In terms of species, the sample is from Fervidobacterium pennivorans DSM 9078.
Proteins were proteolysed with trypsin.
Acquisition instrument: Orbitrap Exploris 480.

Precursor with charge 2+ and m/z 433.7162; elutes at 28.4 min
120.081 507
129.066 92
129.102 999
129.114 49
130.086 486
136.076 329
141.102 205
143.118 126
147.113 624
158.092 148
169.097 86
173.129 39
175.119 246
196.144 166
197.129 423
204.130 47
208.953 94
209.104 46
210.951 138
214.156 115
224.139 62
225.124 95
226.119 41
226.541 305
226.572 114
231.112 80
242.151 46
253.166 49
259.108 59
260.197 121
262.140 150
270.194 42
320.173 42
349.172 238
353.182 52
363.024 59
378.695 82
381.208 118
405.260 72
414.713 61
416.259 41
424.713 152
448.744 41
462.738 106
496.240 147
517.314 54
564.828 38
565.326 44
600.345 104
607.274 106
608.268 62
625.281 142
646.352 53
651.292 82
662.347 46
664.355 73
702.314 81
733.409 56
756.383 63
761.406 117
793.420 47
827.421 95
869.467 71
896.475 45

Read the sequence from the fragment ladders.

The precursor m/z of 433.7162 at charge 2+ translates to a neutral mass of 865.418 Da.

Reading from the C-terminal end, the y series starts at water plus a proton (19.018):
y1 147.113: +128.095 = K
y2 262.140: +115.027 = D
y3 349.172: +87.032 = S
y4 496.240: +147.068 = F
y5 625.281: +129.041 = E
Subtract the last y ion from the whole peptide (MH+): 241.14 = a gap consistent with L/I + Q

Partial sequence: {241.14}EFSDK.

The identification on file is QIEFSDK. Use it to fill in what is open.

241.14 Da is QI, whose residues add up to 241.143.
Calculated mass 865.418 Da; observed 865.418 Da.

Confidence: near certain, 99%
Ion assignments: 120.08 [imm(F)], 129.10 [y1-H2O], 130.09 [y1-NH3], 147.11 [y1], 214.16 [a2], 224.14 [b2-H2O], 225.12 [b2-NH3], 242.15 [b2], 262.14 [y2], 349.17 [y3], 353.18 [b3-H2O], 424.71 [precursor-H2O(2+)], 496.24 [y4], 607.27 [y5-H2O], 625.28 [y5], 702.31 [b6-H2O]